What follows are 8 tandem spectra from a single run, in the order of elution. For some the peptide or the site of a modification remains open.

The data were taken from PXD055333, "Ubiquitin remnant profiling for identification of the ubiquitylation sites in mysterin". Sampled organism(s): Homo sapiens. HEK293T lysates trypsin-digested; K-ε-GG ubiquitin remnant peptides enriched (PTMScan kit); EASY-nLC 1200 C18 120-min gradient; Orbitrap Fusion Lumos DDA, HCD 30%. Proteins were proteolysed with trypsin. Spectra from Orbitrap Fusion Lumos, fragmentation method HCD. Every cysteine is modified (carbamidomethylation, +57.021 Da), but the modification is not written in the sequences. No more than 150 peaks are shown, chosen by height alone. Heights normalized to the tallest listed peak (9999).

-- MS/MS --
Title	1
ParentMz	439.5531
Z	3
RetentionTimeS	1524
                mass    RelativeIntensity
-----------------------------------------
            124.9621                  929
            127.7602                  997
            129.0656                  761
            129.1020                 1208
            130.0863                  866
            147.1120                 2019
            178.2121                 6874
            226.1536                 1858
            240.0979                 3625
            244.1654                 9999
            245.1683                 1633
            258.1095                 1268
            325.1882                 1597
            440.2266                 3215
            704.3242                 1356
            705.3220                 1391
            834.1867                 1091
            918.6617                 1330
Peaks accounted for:
147.11: y1
244.17: y2
704.32: y7
258.11: b2
129.10: y1-18
130.09: y1-17
226.15: y2-18
240.10: b2-18
245.17: y2 M+1
Peptide call: EQIK(+114.04)SSGNDPK 90%
PTMs: a diglycine remnant of ubiquitin on K4
Explained intensity: 57%
Protein's organism: Homo sapiens

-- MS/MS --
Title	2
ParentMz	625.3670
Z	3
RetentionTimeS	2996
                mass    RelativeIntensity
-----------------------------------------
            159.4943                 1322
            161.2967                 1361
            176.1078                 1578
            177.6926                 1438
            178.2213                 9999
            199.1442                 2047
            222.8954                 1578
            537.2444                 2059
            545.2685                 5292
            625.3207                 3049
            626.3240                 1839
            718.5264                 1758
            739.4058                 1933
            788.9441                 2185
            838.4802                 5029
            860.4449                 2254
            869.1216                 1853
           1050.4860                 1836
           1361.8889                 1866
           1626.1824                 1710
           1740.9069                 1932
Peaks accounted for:
739.41: y11^2+
788.94: y12^2+
838.48: y13^2+
199.14: b2
Peptide call: VVVVILDK(+114.04)EHRPVEK 50% or VVVVILDKEHRPVEK(+114.04) 10% or anything else 40%
Same sequence; the site is what is uncertain.

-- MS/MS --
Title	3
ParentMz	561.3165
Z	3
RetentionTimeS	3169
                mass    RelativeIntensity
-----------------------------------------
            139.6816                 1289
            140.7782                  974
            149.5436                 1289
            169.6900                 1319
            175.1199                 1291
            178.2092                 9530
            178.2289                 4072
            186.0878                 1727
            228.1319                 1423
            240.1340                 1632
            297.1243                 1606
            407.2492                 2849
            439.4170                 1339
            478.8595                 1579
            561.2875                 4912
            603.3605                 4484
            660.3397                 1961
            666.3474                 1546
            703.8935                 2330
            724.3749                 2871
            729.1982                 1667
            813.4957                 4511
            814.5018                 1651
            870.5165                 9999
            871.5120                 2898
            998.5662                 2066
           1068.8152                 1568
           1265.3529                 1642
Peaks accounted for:
175.12: y1
603.36: y4
813.50: y6
407.25: y6^2+
870.52: y7
998.57: y8
703.89: y12-18^2+
240.13: b3-18
666.35: b7-18
186.09: internal-QG
814.50: y6 M+1
871.51: y7 M+1
Peptide call: GTVQGQLQGPISK(+114.04)VR 90%
PTMs: a diglycine remnant of ubiquitin on K13
Explained intensity: 49%
Protein's organism: Homo sapiens

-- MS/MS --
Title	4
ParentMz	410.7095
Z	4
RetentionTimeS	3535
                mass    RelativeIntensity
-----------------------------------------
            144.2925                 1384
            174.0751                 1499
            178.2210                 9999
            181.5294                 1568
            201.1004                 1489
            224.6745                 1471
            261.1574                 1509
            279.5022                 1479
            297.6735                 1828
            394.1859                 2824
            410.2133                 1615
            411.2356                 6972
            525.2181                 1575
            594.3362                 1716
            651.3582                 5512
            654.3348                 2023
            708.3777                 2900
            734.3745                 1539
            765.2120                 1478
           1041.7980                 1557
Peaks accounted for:
651.36: y4
708.38: y5
261.16: b2
654.33: b6
394.19: internal-GHAQ
Peptide call: FLGHAQMFGSFK(+114.04)R 90%
PTMs: a diglycine remnant of ubiquitin on K12
Explained intensity: 28%
Protein's organism: Homo sapiens

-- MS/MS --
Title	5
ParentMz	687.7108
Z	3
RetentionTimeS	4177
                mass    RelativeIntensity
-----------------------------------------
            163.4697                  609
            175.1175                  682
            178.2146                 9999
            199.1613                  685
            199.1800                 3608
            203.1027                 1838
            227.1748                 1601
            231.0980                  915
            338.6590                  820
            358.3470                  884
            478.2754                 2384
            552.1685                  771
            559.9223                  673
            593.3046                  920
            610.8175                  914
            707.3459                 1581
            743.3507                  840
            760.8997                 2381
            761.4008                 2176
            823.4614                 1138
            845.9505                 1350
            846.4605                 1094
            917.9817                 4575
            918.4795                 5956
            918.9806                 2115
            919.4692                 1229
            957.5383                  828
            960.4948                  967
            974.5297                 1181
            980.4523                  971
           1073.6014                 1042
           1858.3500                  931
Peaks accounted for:
823.46: y6
960.49: y7
1073.60: y8
760.90: y13^2+
845.95: y15^2+
917.98: y17^2+
974.53: y18^2+
227.17: b2
199.18: a2
761.40: y13^2+ M+1
918.48: y17^2+ M+1
918.98: y17^2+ M+2
Peptide call: ILGSGISSSSVLHGMVFK(+114.04)K 85% or anything else 15%
PTMs: a diglycine remnant of ubiquitin on K18
Explained intensity: 49%
Protein's organism: Homo sapiens

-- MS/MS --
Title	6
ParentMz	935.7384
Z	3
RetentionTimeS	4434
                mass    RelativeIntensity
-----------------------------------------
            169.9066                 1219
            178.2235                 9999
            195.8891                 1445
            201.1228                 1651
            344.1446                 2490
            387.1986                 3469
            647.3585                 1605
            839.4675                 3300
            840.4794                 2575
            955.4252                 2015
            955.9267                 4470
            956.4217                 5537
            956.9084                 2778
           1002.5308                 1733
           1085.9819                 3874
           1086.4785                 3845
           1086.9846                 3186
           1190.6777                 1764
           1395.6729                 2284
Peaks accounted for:
387.20: y3
839.47: y6
1002.53: y7
955.43: y16^2+
344.14: b3
201.12: a2
955.93: y16^2+ M+1
956.42: y16^2+ M+2
Peptide call: VEDYEPYPDDGMGYGDYPK(+114.04)LPDR 60% or anything else 40%

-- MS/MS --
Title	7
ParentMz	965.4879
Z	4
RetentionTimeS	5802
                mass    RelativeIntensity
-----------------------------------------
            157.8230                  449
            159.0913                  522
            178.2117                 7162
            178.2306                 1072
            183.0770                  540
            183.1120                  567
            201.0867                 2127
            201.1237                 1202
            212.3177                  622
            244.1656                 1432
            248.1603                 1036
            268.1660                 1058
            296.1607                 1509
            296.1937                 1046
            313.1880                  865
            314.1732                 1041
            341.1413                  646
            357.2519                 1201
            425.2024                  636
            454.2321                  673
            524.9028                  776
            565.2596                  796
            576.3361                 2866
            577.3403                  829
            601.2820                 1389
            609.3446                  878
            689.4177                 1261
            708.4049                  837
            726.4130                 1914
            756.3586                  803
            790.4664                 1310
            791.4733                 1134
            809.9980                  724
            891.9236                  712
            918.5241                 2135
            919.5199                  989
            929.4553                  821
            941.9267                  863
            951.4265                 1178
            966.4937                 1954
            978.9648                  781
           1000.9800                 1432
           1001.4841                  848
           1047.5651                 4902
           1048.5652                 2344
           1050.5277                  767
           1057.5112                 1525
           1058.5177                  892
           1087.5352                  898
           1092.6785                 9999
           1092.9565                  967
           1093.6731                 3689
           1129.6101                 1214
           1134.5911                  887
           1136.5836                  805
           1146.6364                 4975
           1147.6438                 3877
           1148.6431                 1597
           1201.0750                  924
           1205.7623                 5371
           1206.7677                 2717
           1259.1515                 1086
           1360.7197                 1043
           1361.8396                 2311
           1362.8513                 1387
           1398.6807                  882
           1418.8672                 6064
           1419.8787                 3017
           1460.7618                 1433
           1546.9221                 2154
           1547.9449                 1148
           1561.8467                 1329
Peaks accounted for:
248.16: y2
576.34: y5
689.42: y6
790.47: y7
918.52: y8
1047.57: y9
1146.64: y10
1561.85: y14
201.09: b2
314.17: b3
601.28: b6
1057.51: b28^3+
1129.61: y10-17
183.08: b2-18
296.16: b3-18
425.20: b4-18
313.19: internal-NVV
159.09: immonium W
577.34: y5 M+1
791.47: y7 M+1
919.52: y8 M+1
1048.57: y9 M+1
1147.64: y10 M+1
1148.64: y10 M+2
Peptide call: EAIESAIGGNAYQHSK(+114.04)VNQWTTNVVEQTLSQLTK 90%
PTMs: a diglycine remnant of ubiquitin on K16
Explained intensity: 34%
Protein's organism: Homo sapiens
Likely interfering peptide: VTIAQGGVLPNIQAVLLPK/2 at m/z 966.09, with b2 201.12, y2 244.17, y3 357.25, b8 726.41, y10 1092.68, y11 1205.76, y14 1418.87, y15 1546.92

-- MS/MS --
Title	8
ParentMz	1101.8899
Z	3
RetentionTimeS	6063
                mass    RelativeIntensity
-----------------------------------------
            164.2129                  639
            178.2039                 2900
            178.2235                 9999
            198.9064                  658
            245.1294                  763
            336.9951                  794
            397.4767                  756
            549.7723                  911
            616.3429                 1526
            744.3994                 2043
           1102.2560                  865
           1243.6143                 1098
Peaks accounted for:
616.34: y6
744.40: y8
245.13: b2
Peptide call: LMFVNDVNLENSSLEEAVEALK(+114.04)GAPSGTVR 60% or anything else 40%